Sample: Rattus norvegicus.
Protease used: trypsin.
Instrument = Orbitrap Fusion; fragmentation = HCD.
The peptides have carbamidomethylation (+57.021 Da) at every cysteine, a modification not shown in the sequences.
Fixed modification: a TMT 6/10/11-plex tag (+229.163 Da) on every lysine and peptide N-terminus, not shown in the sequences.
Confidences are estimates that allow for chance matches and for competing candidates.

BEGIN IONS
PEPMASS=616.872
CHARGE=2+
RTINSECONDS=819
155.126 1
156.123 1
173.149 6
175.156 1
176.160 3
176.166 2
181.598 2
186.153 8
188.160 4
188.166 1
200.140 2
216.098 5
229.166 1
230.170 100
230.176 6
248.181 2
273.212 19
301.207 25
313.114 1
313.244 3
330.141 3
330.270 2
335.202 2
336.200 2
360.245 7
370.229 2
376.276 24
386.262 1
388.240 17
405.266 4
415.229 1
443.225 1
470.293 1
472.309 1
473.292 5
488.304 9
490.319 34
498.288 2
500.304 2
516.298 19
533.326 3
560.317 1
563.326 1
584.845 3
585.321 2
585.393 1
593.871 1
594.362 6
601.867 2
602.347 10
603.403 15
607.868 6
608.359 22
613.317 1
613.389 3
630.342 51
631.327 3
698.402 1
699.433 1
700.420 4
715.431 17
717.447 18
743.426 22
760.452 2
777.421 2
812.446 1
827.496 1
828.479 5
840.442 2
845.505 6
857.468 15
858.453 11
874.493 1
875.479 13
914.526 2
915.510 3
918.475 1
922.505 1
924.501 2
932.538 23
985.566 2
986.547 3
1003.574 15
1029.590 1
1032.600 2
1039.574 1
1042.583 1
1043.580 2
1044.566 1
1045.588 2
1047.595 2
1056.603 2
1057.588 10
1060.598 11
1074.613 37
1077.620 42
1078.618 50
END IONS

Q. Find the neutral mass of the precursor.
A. 1231.729 Da, obtained as 2 × (m/z − 1.00728).

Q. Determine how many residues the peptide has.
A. The peptide is 7 residues long.

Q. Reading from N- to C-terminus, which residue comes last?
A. Lysine, i.e. K.

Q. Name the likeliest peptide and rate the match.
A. {"ASQNINK": "confident, 99%"}

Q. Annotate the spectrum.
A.
376.276 y(1) +K
490.319 y(2) +N
603.403 y(3) +I
717.447 y(4) +N
845.505 y(5) +Q
932.538 y(6) +S
301.207 b(1) +A
388.240 b(2) +S
516.298 b(3) +Q
630.342 b(4) +N
743.426 b(5) +I
857.468 b(6) +N
472.309 y(2)-H2O
473.292 y(2)-NH3
585.393 y(3)-H2O
699.433 y(4)-H2O
700.420 y(4)-NH3
828.479 y(5)-NH3
914.526 y(6)-H2O
915.510 y(6)-NH3
370.229 b(2)-H2O
498.288 b(3)-H2O
613.317 b(4)-NH3
840.442 b(6)-NH3
273.212 a(1)
360.245 a(2)
488.304 a(3)
602.347 a(4)
715.431 a(5)
607.868 precursor-H2O²⁺
608.359 precursor-NH3²⁺
216.098 SQ internal
330.141 SQN internal
443.225 SQNI internal
230.170 intact tag

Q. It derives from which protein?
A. Ig-like domain-containing protein (A0ABK0L674), residues 28 to 34 (other genes whose proteins hold it: 13).

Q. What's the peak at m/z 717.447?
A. The signal at m/z 717.447 corresponds to y(4), namely the last 4 residues (NINK), charge 1+.

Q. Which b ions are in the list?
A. b1, b2, b3, b4, b5 and b6.